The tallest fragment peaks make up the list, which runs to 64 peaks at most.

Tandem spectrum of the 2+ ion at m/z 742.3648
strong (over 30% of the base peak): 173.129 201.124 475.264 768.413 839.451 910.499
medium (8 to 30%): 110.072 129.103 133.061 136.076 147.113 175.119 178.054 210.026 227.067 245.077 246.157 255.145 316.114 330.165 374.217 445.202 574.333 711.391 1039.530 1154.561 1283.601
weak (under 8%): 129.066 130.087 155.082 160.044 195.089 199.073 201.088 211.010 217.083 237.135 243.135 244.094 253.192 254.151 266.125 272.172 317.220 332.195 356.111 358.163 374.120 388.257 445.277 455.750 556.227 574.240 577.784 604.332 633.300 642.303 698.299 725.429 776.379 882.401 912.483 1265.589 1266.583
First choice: SLEDEAAGHVTQAR
Confidence: firm
Next best: -
Chemical formula: C60H98N20O24
Calculated monoisotopic mass: 1482.7063 Da
Precursor mass error: +5.9 ppm
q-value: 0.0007
Marked peaks:
* 110.072 = H immonium
* 129.066 = internal-AG
* 173.129 = a2
* 175.119 = y1
* 195.089 = internal-GH
* 201.088 = internal-EA
* 201.124 = b2
* 217.083 = internal-ED-CO
* 227.067 = internal-ED-H2O
* 237.135 = internal-HV
* 243.135 = internal-LE
* 245.077 = internal-ED
* 246.157 = y2
* 266.125 = internal-AGH
* 316.114 = internal-DEA
* 330.165 = b3
* 356.111 = internal-EDE-H2O
* 358.163 = internal-LED
* 374.120 = internal-EDE
* 374.217 = y3
* 455.750 = y9^2
* 475.264 = y4
* 556.227 = b5-H2O
* 574.240 = b5
* 574.333 = y5
* 577.784 = y11^2
* 633.300 = y12-H2O^2
* 642.303 = y12^2
* 698.299 = b7-H2O
* 711.391 = y6
* 768.413 = y7
* 839.451 = y8
* 1039.530 = y10
* 1154.561 = y11
* 1265.589 = y12-H2O
* 1266.583 = y12-NH3
* 1283.601 = y12

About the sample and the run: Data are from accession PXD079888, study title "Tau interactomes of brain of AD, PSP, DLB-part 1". The sample material stems from Homo sapiens. T18 anti-misfolded tau immunoprecipitation from PBS- or sarkosyl-soluble brain fractions, on-bead trypsin digestion; nanoLC C18 120 min gradient, Q Exactive DDA Top15 HCD, label-free quantification. Recorded for this sample: material: postmortem brain; clinical group: dementia with Lewy bodies; treatment: pull-down with T18 anti-misfolded tau antibody. For digestion, trypsin was used. Note that the data were acquired on Q Exactive with HCD fragmentation.